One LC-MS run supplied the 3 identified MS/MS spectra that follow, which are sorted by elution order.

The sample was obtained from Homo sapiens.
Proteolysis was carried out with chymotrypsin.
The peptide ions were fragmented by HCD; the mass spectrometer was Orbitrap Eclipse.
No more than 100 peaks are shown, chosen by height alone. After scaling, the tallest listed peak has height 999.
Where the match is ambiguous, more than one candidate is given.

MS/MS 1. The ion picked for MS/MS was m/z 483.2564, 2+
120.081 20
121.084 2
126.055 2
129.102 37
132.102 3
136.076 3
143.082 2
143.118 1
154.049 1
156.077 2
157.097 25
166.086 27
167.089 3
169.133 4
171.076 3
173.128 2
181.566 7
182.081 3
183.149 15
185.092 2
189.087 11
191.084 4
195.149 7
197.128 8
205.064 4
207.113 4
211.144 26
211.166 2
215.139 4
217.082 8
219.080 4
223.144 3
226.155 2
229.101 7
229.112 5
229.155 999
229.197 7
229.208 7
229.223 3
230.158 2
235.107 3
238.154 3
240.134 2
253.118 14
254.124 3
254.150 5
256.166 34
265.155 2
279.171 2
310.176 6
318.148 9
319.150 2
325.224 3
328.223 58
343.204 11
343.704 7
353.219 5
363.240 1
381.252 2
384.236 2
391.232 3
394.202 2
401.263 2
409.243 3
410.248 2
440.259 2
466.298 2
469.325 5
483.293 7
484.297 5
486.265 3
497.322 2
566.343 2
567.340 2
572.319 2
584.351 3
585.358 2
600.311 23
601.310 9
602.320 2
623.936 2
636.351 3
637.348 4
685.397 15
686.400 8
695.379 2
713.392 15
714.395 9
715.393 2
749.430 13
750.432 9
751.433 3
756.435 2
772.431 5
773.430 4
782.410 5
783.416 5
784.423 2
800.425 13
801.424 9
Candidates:
#1 SEIRNISF | 90%
Chemical formula: C42H68N12O14; Precursor neutral mass: 964.498 Da
Annotated peaks: 120.081 = imm. F, 121.084 = imm. F 13C, 166.086 = y1+, 167.089 = y1+ 13C, 189.087 = a2+, 217.082 = b2+, 235.107 = y2-H2O+, 253.118 = y2+, 254.124 = y2+ 13C, 486.265 = b4+, 572.319 = a5+, 600.311 = b5+, 601.310 = b5+ 13C, 636.351 = y5+, 685.397 = a6+, 686.400 = a6+ 13C, 695.379 = b6-H2O+, 713.392 = b6+, 714.395 = b6+ 13C, 715.393 = b6+ 13C2, 749.430 = y6+, 750.432 = y6+ 13C, 751.433 = y6+ 13C2, 772.431 = a7+, 773.430 = a7+ 13C, 782.410 = b7-H2O+, 783.416 = b7-H2O+ 13C, 784.423 = b7-H2O+ 13C2, 800.425 = b7+, 801.424 = b7+ 13C

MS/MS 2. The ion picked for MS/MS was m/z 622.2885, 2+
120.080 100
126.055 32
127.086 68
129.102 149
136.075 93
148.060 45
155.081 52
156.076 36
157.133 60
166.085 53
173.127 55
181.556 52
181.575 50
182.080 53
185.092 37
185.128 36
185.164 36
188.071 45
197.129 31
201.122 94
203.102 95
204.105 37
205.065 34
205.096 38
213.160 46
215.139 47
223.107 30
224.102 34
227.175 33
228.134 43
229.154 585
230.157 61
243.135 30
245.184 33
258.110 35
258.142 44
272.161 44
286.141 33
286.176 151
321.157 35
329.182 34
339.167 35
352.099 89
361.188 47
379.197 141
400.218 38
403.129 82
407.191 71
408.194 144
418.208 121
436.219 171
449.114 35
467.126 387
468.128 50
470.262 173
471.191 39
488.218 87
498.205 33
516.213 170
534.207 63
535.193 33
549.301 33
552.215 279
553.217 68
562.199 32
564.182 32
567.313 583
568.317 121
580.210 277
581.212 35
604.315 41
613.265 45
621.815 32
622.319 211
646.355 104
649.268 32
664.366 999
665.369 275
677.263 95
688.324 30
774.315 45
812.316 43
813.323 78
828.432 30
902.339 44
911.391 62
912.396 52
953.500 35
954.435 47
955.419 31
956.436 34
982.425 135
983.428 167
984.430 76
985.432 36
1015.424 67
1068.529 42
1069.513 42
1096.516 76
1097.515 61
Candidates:
#1 M[Oxidation]GM[Oxidation]DIPPPSGPL | 99%
Chemical formula: C53H86N12O18S2; Precursor neutral mass: 1242.562 Da
Annotated peaks: 127.086 = int GP-CO, 155.081 = int GP, 185.092 = int PS, 205.065 = b2+, 229.154 = y2+, 230.157 = y2+ 13C, 286.176 = y3+, 339.167 = int PPSG, 352.099 = b3+, 379.197 = int PPPS, 403.129 = b4-CH4SO+, 436.219 = int PPPSG, 449.114 = b4-H2O+, 467.126 = b4+, 468.128 = b4+ 13C, 470.262 = y5+, 516.213 = b5-CH4SO+, 549.301 = y6-H2O+, 552.215 = a5+, 553.217 = a5+ 13C, 562.199 = b5-H2O+, 567.313 = y6+, 568.317 = y6+ 13C, 580.210 = b5+, 581.212 = b5+ 13C, 613.265 = b6-CH4SO+, 646.355 = y7-H2O+, 649.268 = a6+, 664.366 = y7+, 665.369 = y7+ 13C, 677.263 = b6+, 774.315 = b7+, 1015.424 = b10+

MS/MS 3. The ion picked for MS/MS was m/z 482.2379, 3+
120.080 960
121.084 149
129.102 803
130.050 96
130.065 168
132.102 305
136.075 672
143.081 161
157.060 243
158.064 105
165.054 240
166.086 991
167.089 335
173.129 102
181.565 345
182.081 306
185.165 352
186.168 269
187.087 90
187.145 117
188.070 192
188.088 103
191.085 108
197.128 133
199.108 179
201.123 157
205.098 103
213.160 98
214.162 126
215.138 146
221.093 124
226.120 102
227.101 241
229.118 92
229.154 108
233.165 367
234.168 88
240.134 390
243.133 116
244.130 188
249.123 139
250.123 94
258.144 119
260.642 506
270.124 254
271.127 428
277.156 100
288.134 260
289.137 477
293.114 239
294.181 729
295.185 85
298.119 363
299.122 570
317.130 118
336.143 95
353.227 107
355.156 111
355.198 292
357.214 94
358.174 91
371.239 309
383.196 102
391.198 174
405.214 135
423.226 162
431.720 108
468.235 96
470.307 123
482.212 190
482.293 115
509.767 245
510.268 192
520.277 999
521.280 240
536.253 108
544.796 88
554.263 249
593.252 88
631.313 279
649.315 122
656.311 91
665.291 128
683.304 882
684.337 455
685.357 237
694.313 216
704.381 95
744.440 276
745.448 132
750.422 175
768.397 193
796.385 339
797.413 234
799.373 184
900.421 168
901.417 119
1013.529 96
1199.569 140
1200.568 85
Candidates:
#1 KDFYELEPEKF | 99%
Chemical formula: C69H97N13O21; Precursor neutral mass: 1443.692 Da
Annotated peaks: 120.080 = imm. F, 121.084 = imm. F 13C, 136.075 = imm. Y, 166.086 = y1+, 226.120 = b2-H2O+, 227.101 = b2-NH3+, 244.130 = b2+, 260.642 = y4++, 277.156 = y2-NH3+, 294.181 = y2+, 295.185 = y2+ 13C, 355.198 = int PEK, 391.198 = b3+, 405.214 = y3-H2O+, 423.226 = y3+, 520.277 = y4+, 521.280 = y4+ 13C, 536.253 = b4-H2O+, 554.263 = b4+, 631.313 = y5-H2O+, 649.315 = y5+, 665.291 = b5-H2O+, 683.304 = b5+, 768.397 = a6+, 796.385 = b6+